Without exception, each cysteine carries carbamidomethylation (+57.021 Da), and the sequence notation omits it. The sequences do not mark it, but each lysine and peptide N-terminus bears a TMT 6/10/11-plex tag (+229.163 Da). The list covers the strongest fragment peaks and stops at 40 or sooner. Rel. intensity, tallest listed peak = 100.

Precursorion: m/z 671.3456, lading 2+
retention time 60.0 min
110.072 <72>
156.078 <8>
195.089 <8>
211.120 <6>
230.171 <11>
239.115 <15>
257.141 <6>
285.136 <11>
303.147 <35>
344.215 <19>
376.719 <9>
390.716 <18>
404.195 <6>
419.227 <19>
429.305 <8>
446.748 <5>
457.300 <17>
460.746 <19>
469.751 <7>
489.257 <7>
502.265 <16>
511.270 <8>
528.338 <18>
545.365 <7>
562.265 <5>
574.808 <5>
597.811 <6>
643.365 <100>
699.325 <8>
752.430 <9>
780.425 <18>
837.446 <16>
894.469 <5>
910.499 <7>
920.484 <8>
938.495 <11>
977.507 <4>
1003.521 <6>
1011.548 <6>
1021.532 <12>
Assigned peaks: 110.072 (imm(H)), 195.089 (internal HG), 211.120 (internal TH-CO), 230.171 (intact tag), 239.115 (internal TH), 285.136 (y2-H2O), 303.147 (y2), 344.215 (b1), 390.716 (b5++), 404.195 (y3), 419.227 (b6++), 429.305 (a2), 457.300 (b2), 460.746 (b7-H2O++), 469.751 (b7++), 511.270 (b8-H2O++), 528.338 (b3), 562.265 (y5), 643.365 (b4), 699.325 (y6), 752.430 (a5), 780.425 (b5), 837.446 (b6), 910.499 (a7), 920.484 (b7-H2O), 938.495 (b7), 1021.532 (b8-H2O)
Best hit: NLADHGTTHF
Probability: 0.99
Alternatives: none
Elemental formula: C56[13C]4H89N16[15N]O18; Share of listed intensity explained: 85%; Bond coverage: 8 of 9; Source protein: NAD-dependent epimerase/dehydratase (Dhaf_4463, B8FVR4); Location: 100-109; Protein's organism: Desulfitobacterium hafniense; Observed mass: 1340.677 Da; Peptide ends: one end was not made by the enzyme; Residues whose order the peaks leave open: H9-F10

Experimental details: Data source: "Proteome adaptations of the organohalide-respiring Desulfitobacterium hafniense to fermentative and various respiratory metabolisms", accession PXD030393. Taxon: Desulfitobacterium hafniense DCB-2. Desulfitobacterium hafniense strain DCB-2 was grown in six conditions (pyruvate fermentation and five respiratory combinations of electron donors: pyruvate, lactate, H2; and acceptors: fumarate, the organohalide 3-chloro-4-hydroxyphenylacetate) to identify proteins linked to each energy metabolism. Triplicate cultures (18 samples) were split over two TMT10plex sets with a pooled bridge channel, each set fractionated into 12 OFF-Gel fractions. The peptides result from digestion with trypsin. Spectra were acquired by HCD fragmentation; the instrument was Orbitrap Fusion Lumos.